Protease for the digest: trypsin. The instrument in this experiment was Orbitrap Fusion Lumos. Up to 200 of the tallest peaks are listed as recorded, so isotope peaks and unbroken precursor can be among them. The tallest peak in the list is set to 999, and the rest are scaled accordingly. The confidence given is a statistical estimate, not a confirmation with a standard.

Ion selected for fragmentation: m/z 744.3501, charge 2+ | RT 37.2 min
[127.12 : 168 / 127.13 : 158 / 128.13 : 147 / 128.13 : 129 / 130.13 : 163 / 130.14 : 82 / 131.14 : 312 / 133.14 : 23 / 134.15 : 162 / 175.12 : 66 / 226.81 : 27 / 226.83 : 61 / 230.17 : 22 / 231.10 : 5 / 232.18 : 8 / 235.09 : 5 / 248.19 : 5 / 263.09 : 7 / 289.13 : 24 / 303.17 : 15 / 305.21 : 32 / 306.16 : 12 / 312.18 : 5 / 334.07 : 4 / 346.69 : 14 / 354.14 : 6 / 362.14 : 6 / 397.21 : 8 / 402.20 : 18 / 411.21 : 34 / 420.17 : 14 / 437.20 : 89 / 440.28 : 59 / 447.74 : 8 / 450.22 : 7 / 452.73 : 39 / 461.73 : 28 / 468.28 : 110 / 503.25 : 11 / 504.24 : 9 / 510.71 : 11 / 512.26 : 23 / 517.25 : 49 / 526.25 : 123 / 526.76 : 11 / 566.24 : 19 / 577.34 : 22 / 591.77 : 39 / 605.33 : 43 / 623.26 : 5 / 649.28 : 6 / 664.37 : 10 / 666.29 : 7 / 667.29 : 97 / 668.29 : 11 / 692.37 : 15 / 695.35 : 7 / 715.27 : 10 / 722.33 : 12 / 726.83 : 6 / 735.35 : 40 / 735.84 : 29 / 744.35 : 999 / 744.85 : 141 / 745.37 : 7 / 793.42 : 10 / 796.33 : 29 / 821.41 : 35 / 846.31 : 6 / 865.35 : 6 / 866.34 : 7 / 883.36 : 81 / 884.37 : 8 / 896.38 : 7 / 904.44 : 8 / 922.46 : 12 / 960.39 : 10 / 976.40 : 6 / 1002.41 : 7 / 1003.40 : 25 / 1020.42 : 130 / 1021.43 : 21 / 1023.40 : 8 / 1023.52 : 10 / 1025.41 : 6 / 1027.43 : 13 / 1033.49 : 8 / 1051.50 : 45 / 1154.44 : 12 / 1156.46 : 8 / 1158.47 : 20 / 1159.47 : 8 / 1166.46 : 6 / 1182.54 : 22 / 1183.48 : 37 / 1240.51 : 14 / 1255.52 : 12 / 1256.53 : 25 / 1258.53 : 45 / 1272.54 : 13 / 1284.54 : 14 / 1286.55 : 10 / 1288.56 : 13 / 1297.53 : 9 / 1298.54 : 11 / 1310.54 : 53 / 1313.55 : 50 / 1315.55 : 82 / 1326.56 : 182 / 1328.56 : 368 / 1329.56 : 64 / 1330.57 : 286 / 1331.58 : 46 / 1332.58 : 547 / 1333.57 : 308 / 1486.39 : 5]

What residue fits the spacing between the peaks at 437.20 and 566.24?
The residue matching the gap of 129.04 is glutamate (E), residue mass 129.04.

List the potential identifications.
1. [TMTpro]-YHSETEMMR	confident, 99%

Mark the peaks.
127.12: tag reporter | 127.13: tag reporter | 128.13: tag reporter | 128.13: tag reporter | 130.13: tag reporter | 130.14: tag reporter | 131.14: tag reporter | 133.14: tag reporter | 134.15: tag reporter | 175.12: y1+ | 289.13: y2-NH3+ | 305.21: whole tag | 306.16: y2+ | 354.14: HSE internal | 362.14: TEM internal | 402.20: b4-H2O++ | 411.21: b4++ | 420.17: y3-NH3+ | 437.20: y3+ | 440.28: a1+ | 452.73: b5-H2O++ | 461.73: b5++ | 468.28: b1+ | 510.71: y8++ | 517.25: b6-H2O++ | 526.25: b6++ | 526.76: b6++ isotope | 566.24: y4+ | 577.34: a2+ | 591.77: b7++ | 605.33: b2+ | 649.28: y5-H2O+ | 664.37: a3+ | 667.29: y5+ | 668.29: y5+ isotope | 692.37: b3+ | 735.35: parent-H2O++ | 735.84: parent-NH3++ | 744.35: parent++ | 744.85: parent++ isotope | 793.42: a4+ | 796.33: y6+ | 821.41: b4+ | 865.35: y7-H2O+ | 866.34: y7-NH3+ | 883.36: y7+ | 884.37: y7+ isotope | 904.44: b5-H2O+ | 922.46: b5+ | 1002.41: y8-H2O+ | 1003.40: y8-NH3+ | 1020.42: y8+ | 1021.43: y8+ isotope | 1033.49: b6-H2O+ | 1051.50: b6+ | 1182.54: b7+

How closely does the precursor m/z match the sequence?
The computed m/z is 744.3507; the error is therefore -0.9 ppm.

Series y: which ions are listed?
y1, y2, y3, y4, y5, y6, y7 and y8.

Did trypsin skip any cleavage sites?
None.

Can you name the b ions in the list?
b1, b2, b3, b4, b5, b6 and b7.